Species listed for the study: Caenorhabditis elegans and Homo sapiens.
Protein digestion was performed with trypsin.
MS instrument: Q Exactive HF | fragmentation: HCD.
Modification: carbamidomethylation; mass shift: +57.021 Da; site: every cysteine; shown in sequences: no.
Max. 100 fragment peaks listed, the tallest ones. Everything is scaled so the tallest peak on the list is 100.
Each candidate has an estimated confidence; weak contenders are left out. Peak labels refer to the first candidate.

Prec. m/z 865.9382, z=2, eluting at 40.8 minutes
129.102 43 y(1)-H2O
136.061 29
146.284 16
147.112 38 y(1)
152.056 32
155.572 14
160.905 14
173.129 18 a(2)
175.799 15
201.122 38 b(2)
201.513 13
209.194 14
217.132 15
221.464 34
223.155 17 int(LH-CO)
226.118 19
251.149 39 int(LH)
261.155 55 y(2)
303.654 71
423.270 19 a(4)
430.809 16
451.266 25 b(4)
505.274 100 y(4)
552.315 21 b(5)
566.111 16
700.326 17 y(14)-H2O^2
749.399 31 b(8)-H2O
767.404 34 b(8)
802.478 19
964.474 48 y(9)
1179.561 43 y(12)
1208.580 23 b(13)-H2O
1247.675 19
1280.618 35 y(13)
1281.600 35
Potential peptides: {"TVLHTGSAPSSSTPFNK": "90%"}
Mods: none; Matched intensity: 62%; From protein: Chromodomain-helicase-DNA-binding protein 1 (CHD1, O14646); Position in protein: 946-962; Species: Homo sapiens